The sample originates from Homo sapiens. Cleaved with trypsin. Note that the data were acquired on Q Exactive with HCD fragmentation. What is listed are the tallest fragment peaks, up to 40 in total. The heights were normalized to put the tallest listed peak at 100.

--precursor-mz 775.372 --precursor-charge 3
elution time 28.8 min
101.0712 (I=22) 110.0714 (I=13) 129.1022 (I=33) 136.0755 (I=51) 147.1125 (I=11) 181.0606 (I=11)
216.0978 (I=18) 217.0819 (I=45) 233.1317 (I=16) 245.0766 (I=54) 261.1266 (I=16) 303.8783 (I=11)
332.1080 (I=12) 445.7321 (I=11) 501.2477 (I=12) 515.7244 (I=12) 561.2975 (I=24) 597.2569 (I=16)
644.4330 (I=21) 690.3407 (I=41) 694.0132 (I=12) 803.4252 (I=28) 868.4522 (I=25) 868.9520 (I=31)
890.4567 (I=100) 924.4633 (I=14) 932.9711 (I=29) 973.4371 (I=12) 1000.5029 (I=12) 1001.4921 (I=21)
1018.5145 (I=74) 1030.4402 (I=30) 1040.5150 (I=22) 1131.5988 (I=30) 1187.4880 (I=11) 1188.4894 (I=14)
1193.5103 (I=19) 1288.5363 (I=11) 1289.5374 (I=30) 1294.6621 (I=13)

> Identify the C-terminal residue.
The residue is lysine (K).

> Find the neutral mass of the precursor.
2323.094 Da; that is (m/z − 1.00728) times 3.

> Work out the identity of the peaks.
101.0712 (imm. Q), 129.1022 (y1-H2O), 136.0755 (imm. Y), 147.1125 (y1), 216.0978 (internal SQ), 217.0819 (a2), 245.0766 (b2), 332.1080 (b3), 445.7321 (y7^2+), 501.2477 (y8-NH3^2+), 515.7244 (b9^2+), 561.2975 (y4), 597.2569 (b10^2+), 690.3407 (y5), 694.0132 (y17^3+), 803.4252 (y6), 868.4522 (y14^2+), 868.9520 (y14^2+ isotope), 890.4567 (y7), 924.4633 (y15-NH3^2+), 932.9711 (y15^2+), 1000.5029 (y8-H2O), 1001.4921 (y8-NH3), 1018.5145 (y8), 1030.4402 (b9), 1040.5150 (y17^2+), 1131.5988 (y9), 1193.5103 (b10), 1294.6621 (y10)

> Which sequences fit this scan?
DESQEGKQQYLQSIEEREK [almost certain]